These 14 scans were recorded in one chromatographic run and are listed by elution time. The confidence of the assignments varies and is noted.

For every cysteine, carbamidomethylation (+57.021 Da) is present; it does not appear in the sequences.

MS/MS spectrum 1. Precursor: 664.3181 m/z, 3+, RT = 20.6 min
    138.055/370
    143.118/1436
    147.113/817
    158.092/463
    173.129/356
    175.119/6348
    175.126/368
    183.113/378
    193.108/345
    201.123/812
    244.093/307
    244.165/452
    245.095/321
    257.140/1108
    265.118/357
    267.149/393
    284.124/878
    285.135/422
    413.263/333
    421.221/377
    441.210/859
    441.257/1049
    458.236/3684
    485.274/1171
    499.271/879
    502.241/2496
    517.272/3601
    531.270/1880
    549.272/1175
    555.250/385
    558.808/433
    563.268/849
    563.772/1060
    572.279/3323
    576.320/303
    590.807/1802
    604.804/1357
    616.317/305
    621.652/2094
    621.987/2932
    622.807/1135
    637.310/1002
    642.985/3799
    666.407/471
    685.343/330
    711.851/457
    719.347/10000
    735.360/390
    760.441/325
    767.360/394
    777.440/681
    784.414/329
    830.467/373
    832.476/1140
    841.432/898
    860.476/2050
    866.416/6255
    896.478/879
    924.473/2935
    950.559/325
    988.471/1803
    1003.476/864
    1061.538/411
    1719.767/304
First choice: no peptide assigned

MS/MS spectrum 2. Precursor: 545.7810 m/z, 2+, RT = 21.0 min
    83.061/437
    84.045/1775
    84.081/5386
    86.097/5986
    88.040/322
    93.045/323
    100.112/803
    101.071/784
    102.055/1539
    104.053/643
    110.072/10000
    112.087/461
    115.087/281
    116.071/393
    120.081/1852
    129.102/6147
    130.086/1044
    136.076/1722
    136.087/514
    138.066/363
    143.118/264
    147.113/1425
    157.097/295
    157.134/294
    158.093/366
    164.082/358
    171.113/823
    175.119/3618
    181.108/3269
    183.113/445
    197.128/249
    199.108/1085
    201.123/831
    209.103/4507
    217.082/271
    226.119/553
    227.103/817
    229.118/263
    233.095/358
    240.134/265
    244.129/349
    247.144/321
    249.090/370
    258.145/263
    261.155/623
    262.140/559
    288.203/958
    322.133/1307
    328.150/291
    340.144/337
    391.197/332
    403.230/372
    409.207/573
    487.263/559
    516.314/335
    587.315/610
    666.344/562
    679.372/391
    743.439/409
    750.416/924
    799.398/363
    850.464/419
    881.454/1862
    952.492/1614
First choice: HAMAYLLDR isolated at M+1, 90%
Formula: C48H76N14O13S | Order not fixed by the main ion series: L7-D8
Peak annotations: 175.119 is y1 +R, 403.230 is y3 +LD, 516.314 is y4 +L, 679.372 is y5 +Y, 750.416 is y6 +A, 881.454 is y7 +M, 952.492 is y8 +A, 209.103 is b2 +HA, 340.144 is b3 +M, 158.093 is y1-NH3, 322.133 is b3-H2O, 181.108 is a2, 201.123 is int. LD-CO, 229.118 is int. LD, 86.097 is imm. L/I, 88.040 is imm. D, 104.053 is imm. M, 110.072 is imm. H, 112.087 is imm. R-NH3, 136.076 is imm. Y

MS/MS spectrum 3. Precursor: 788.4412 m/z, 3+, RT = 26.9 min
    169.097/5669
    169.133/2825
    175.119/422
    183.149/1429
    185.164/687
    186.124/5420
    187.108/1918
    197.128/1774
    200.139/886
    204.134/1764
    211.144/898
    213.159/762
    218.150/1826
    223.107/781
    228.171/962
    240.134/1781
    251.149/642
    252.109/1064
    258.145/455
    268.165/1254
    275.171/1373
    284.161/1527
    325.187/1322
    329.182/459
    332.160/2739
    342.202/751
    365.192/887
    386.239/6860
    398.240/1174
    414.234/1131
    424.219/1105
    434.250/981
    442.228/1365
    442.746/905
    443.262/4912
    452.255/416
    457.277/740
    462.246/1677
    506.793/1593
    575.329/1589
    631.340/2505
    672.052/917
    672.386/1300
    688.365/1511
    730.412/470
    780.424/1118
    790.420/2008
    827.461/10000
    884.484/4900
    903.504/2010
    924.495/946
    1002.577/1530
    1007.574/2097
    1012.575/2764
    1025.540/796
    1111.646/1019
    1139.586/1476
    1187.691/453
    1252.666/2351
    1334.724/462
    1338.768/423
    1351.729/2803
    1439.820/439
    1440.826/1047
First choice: none found

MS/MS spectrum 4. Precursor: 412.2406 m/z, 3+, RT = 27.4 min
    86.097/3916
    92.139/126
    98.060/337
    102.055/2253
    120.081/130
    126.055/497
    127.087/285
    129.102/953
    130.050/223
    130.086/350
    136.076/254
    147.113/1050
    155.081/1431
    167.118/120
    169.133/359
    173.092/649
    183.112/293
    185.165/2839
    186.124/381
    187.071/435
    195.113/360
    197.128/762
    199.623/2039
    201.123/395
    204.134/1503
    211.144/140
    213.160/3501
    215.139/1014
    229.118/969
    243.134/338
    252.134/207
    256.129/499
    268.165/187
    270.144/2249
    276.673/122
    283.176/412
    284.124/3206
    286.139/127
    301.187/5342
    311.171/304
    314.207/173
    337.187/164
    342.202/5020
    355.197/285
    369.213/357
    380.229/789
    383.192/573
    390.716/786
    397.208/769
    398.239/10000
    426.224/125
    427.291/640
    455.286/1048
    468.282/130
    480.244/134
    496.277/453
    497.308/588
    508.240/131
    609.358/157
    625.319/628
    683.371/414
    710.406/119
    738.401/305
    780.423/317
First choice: none found

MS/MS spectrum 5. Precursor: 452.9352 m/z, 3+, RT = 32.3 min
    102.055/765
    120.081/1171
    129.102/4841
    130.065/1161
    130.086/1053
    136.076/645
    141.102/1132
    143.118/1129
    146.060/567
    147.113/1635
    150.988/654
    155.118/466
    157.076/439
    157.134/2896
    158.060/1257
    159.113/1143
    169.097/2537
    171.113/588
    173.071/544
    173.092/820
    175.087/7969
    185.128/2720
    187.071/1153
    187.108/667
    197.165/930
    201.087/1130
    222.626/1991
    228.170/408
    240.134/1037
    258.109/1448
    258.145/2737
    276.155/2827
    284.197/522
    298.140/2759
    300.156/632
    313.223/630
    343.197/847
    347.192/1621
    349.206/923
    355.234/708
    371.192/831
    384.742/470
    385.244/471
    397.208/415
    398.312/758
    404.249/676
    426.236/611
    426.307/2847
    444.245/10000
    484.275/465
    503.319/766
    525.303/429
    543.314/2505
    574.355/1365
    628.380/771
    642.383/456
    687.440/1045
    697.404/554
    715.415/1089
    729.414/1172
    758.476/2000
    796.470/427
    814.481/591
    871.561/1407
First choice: DALIEQIAIRSK, 50%
Peak annotations: 147.113 is y1 +K, 687.440 is y6, 187.071 is b2 +DA, 300.156 is b3 +L, 129.102 is y1-H2O, 130.086 is y1-NH3, 102.055 is imm. E

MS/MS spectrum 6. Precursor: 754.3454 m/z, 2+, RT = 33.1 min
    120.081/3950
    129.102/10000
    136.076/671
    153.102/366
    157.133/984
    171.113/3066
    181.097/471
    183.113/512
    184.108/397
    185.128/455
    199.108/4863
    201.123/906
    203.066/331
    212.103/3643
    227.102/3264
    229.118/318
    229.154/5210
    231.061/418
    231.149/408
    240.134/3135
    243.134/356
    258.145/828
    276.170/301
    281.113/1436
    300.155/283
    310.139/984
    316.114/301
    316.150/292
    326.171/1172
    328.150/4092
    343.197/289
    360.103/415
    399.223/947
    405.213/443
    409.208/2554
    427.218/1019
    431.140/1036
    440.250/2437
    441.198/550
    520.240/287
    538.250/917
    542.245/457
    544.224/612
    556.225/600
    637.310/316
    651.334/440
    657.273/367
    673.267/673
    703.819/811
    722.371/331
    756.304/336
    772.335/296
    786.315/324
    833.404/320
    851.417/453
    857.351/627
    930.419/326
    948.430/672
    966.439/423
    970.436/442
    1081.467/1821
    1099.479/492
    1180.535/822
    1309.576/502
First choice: not identified

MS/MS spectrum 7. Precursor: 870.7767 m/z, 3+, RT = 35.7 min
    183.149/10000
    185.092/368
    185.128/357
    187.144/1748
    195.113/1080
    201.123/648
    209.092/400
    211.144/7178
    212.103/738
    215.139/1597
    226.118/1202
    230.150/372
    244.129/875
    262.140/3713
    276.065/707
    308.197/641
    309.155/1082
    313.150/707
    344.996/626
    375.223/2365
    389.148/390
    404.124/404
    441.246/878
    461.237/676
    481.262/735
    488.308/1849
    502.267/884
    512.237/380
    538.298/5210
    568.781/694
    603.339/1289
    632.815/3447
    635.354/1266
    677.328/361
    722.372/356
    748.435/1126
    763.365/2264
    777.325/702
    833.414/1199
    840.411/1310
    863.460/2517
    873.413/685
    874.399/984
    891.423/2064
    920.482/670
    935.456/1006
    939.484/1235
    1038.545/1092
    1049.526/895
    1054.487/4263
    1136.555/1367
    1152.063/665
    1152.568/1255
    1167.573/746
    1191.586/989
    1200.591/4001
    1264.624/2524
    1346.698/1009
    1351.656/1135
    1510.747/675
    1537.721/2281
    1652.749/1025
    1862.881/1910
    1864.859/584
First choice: no confident match

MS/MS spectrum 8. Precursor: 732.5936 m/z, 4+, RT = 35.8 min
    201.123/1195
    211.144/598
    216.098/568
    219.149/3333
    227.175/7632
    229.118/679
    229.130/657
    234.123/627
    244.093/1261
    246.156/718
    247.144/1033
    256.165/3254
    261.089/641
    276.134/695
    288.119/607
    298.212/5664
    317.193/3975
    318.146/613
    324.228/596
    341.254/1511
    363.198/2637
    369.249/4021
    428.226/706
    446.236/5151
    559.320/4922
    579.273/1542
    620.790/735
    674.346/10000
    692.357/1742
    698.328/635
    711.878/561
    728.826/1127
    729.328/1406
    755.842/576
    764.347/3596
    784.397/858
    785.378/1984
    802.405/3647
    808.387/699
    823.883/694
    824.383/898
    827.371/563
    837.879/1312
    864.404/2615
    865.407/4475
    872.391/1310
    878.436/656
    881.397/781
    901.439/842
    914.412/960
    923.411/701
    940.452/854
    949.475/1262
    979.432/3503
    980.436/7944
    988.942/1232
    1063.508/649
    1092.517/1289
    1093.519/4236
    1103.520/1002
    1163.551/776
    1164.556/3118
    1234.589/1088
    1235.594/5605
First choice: no peptide assigned

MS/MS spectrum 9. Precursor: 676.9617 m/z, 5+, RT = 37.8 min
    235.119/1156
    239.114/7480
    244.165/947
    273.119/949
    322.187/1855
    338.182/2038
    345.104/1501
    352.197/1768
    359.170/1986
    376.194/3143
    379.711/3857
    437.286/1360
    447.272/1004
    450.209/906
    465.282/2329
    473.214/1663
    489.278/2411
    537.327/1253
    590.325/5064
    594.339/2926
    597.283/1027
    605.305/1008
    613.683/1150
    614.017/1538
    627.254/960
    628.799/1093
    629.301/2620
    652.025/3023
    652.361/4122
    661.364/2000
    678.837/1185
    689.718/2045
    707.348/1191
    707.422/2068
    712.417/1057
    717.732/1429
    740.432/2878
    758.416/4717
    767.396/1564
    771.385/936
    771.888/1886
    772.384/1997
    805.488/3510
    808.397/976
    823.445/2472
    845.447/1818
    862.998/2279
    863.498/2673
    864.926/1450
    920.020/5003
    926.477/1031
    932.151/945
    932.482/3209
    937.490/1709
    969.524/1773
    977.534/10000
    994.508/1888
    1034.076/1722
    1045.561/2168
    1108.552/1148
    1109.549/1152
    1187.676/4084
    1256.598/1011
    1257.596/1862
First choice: no reliable match

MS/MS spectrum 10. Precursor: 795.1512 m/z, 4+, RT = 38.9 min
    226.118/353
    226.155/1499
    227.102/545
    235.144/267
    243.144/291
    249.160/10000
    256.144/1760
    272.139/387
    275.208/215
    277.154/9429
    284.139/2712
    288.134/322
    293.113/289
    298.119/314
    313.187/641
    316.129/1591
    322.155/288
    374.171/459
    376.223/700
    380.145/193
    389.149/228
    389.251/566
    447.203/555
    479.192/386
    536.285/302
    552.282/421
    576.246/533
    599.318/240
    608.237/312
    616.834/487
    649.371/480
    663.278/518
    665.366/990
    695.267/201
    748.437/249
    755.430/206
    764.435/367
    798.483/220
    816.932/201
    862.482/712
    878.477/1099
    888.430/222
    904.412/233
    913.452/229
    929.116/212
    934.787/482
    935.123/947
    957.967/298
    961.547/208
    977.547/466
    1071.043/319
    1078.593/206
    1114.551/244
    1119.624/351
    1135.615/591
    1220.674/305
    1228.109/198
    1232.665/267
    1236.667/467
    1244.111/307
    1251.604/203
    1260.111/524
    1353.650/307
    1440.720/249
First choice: no peptide assigned

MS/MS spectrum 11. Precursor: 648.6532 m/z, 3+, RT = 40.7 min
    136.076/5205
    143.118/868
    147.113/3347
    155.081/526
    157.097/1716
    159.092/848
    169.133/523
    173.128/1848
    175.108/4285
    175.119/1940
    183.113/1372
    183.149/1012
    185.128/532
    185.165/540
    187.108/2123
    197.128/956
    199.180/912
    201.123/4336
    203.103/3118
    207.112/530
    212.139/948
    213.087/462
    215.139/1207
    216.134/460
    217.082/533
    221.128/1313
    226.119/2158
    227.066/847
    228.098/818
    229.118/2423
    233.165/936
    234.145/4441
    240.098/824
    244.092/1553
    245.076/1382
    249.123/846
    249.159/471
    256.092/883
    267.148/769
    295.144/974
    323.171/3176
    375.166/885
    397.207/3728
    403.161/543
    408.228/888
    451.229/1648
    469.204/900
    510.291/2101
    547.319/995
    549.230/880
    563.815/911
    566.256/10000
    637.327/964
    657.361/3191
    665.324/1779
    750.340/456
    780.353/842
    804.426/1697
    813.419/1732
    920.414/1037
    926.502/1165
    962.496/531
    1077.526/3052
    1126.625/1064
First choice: no reliable match

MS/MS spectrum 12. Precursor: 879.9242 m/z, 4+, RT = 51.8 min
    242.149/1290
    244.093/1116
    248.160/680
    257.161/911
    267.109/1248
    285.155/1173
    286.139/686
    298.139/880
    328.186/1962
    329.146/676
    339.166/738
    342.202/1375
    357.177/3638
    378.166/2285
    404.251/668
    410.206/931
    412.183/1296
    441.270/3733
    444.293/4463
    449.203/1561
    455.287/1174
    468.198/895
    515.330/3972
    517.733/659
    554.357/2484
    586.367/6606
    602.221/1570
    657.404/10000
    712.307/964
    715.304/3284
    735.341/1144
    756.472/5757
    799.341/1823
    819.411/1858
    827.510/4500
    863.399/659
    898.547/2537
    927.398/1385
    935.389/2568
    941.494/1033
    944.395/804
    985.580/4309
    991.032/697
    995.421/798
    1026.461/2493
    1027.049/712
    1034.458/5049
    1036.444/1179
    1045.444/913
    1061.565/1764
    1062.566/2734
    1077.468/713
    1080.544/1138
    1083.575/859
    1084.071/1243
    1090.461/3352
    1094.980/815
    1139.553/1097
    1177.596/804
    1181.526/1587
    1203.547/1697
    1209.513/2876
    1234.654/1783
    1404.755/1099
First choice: unidentified

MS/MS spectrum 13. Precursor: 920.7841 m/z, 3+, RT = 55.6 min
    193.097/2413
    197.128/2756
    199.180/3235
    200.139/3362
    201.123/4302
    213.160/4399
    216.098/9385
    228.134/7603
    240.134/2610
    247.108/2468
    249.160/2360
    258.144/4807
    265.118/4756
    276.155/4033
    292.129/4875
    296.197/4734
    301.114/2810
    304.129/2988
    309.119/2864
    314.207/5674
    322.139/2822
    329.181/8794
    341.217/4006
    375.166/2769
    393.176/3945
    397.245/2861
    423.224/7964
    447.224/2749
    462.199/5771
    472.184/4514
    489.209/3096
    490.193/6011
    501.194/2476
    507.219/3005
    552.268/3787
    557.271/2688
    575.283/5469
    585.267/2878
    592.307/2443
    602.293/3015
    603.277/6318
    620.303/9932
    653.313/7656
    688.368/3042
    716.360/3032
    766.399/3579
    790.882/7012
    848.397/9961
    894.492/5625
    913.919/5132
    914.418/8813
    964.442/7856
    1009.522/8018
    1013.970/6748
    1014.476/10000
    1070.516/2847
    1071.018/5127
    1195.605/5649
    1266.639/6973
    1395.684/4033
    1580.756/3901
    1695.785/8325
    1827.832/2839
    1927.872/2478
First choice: no confident match

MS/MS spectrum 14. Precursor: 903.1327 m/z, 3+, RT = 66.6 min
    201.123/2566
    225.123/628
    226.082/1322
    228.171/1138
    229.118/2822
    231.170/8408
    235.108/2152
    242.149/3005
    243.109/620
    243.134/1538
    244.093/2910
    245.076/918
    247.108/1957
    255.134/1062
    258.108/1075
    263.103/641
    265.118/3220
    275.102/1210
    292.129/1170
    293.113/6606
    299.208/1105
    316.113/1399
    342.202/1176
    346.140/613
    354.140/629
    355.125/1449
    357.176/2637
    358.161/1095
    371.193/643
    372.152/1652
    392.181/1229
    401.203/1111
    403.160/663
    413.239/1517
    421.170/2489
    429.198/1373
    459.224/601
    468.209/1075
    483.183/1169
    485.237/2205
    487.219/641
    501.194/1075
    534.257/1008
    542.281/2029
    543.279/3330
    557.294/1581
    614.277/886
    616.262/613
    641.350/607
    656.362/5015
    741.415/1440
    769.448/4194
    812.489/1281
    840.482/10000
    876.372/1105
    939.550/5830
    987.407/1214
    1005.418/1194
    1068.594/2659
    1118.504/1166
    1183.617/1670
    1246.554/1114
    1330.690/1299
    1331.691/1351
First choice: no reliable match

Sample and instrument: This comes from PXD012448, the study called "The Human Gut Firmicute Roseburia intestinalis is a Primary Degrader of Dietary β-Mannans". Sample from Roseburia intestinalis L1-82. Conditions of this sample: strain: L1-82; genome: PRJNA30005; medium: YCFA with 0.5% acetylated galactoglucomannan; time: mid-exponential phase. Protein cleavage by trypsin. Recorded with HCD fragmentation (instrument: Q Exactive).